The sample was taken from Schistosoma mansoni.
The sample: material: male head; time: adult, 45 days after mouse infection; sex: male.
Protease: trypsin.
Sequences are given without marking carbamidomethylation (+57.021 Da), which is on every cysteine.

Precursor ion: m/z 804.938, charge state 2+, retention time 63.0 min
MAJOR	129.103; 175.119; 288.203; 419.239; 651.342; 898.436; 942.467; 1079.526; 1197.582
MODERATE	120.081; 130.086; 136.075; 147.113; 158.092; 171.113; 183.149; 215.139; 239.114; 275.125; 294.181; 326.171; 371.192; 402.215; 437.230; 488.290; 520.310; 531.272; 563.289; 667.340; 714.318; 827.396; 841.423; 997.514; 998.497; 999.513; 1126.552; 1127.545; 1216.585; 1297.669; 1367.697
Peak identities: 175.119 [y1], 714.318 [y6], 827.396 [y7], 898.436 [y8], 997.514 [y9], 1126.552 [y10], 1197.582 [y11], 1367.697 [y13], 158.092 [y1-NH3], 371.192 [internal AVAE]
Rank 1: KLAVAEVALSHAEDR [99%]
Molecular formula: C69H117N21O23
Monoisotopic mass: 1607.8631 Da
Intensity explained: 31%
Bond coverage: 8 of 14
Residues whose order the peaks leave open: K1-L2, A3-V4, S10-D14